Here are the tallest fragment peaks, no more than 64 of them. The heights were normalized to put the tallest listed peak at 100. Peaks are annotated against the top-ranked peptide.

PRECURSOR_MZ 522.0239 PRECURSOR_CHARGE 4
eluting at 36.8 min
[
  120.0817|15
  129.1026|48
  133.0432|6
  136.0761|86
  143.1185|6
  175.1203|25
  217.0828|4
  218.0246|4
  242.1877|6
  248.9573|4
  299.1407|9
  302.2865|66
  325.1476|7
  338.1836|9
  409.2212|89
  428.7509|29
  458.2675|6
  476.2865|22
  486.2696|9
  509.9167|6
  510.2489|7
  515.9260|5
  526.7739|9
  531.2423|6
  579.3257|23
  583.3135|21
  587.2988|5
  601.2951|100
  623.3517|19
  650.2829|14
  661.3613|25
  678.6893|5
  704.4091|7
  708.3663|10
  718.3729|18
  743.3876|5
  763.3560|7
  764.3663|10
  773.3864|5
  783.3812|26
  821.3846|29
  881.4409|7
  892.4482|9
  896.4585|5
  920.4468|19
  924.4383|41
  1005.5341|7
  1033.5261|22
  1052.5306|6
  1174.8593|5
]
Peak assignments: 136.0761 is Y immonium, 175.1203 is y1, 217.0828 is internal-SE, 242.1877 is internal-LK, 338.1836 is y2, 409.2212 is y3, 486.2696 is b4, 526.7739 is y9++, 579.3257 is y5, 583.3135 is y10++, 601.2951 is b5, 661.3613 is y12++, 708.3663 is y6, 764.3663 is b6, 773.3864 is b14-H2O++, 821.3846 is b7, 920.4468 is b8, 924.4383 is y8, 1005.5341 is a9, 1033.5261 is b9, 1052.5306 is y9
First choice: RLSEDYGVLKTDEGIAYR (fairly confident)
PTMs: none
Molecular formula: C91H145N25O31
Calculated mass: 2084.0538 Da
Intensity explained: 60%
Backbone bonds with an ion: 12 of 17
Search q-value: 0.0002
Protein: Peroxiredoxin-2 (PRDX2, P32119)
Organism: Homo sapiens

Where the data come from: Sample: Homo sapiens. The digesting enzyme was trypsin. Mass spectrometer: Q Exactive HF. Fragmentation method: HCD.